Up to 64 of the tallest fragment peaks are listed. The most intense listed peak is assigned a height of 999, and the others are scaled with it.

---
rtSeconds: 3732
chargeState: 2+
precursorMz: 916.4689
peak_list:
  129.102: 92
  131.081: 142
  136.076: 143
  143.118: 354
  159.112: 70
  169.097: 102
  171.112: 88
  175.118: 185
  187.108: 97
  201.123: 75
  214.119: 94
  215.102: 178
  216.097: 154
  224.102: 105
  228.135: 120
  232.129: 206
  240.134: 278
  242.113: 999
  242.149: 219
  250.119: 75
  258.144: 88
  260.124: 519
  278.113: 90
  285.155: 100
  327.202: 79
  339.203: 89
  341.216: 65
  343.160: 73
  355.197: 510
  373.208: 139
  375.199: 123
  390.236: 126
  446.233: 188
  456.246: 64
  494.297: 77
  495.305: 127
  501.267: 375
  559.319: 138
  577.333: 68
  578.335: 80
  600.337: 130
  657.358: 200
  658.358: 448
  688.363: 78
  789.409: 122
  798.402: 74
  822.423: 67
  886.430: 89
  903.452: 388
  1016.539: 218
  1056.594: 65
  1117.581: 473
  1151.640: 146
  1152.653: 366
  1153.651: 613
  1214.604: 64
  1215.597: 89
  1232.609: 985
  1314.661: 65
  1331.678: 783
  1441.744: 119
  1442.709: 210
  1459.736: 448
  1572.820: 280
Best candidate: [Carbamidomethyl]-TTLQVDTLNTELAAER
Assignment confidence: moderate, 70%
Other candidates: none of these (very low, 30%)
Marked peaks: 175.118 is y_1 +R | 375.199 is y_3 +AE | 446.233 is y_4 +A | 559.319 is y_5 +L | 688.363 is y_6 +E | 789.409 is y_7 +T | 903.452 is y_8 +N | 1016.539 is y_9 +L | 1117.581 is y_10 +T | 1232.609 is y_11 +D | 1331.678 is y_12 +V | 1459.736 is y_13 +Q | 1572.820 is y_14 +L | 260.124 is b_2 +[Carbamidomethyl]-TT | 373.208 is b_3 +L | 501.267 is b_4 +Q | 600.337 is b_5 +V | 886.430 is y_8-NH3 | 1214.604 is y_11-H2O | 1314.661 is y_12-NH3 | 1442.709 is y_13-NH3 | 242.113 is b_2-H2O | 355.197 is b_3-H2O | 798.402 is b_7-H2O | 131.081 is a_1 | 232.129 is a_2 | 187.108 is int. VD-CO | 215.102 is int. VD | 216.097 is int. NT | 228.135 is int. QV | 242.149 is int. LQ | 341.216 is int. LQV | 343.160 is int. QVD | 456.246 is int. LQVD | 1215.597 is y_11-H2O isotope

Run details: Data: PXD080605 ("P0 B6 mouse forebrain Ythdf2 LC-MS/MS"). Species: Mus musculus. The study identifies proteins that interact with the m6A reader Ythdf2 in newborn (P0) mouse forebrain, and asks how m6A loss changes these interactions. Forebrain lysates from Mettl14 Nestin-Cre conditional knockout and wild-type mice were immunoprecipitated with an anti-Ythdf2 antibody or with control IgG, and the bound proteins were analysed by LC-MS/MS. Recorded for this sample: strain: C57BL/6; material: forebrain; time: postnatal day 0; genotype: wild type; treatment: Ythdf2 antibody pull-down; extract: co-immunoprecipitation, in-gel digest. Enzymatic digestion was performed using trypsin. Run on Q Exactive Plus, fragmented with HCD.